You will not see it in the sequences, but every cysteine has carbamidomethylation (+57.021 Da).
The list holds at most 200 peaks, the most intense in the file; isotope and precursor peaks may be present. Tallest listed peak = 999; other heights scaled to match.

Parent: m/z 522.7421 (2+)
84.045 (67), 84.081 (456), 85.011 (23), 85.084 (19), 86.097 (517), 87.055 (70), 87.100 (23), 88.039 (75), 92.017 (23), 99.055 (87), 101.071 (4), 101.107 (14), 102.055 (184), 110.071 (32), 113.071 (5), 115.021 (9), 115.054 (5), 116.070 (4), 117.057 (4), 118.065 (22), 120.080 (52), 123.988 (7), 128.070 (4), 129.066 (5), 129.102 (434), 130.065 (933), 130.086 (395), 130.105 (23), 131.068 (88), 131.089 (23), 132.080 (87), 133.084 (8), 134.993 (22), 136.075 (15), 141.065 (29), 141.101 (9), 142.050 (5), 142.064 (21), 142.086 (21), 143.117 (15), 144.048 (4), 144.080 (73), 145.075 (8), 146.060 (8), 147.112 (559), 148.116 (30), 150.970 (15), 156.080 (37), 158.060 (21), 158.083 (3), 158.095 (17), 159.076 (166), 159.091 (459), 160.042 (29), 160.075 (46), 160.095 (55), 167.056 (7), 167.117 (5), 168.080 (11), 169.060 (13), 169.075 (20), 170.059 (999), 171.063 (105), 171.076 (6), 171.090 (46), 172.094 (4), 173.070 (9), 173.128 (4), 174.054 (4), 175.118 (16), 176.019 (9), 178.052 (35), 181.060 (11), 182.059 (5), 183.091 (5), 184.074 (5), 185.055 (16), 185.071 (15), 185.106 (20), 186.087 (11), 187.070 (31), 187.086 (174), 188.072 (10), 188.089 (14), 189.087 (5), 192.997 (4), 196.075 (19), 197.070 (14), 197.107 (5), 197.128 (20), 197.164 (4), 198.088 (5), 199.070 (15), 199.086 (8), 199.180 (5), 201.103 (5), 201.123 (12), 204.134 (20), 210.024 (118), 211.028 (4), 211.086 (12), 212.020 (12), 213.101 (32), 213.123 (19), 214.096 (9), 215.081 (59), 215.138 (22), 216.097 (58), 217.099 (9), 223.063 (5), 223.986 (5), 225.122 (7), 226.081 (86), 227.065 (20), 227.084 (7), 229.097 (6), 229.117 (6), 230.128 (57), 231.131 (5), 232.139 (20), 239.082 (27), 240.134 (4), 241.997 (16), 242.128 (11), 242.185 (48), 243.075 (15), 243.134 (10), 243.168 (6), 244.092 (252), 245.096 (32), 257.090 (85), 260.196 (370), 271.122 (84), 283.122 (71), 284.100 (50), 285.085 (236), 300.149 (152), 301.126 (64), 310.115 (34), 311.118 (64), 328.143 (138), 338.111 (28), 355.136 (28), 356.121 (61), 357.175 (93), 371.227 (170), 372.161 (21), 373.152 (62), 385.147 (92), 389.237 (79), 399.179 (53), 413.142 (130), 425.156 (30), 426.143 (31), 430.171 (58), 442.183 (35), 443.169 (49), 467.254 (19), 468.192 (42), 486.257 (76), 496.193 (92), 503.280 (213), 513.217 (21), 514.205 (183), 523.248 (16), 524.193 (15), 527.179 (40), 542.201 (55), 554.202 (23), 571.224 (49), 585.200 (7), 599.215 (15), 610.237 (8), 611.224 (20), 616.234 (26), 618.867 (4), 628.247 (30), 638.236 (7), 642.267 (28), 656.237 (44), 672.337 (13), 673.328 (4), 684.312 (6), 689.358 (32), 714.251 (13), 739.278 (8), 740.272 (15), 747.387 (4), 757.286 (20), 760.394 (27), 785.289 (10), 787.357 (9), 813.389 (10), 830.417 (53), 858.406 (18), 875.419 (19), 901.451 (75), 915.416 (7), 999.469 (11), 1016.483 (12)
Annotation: -
ID: no peptide assigned
Measured neutral mass: 1043.470 Da

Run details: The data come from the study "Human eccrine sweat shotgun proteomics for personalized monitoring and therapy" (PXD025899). Taxonomy: Homo sapiens. Sample conditions: material: eccrine sweat; clinical group: healthy. Digestion: trypsin. Note that the instrument was Q Exactive Plus. Peaks come from MaxQuant's processed lists, in which most multiply charged fragments are given as 1+.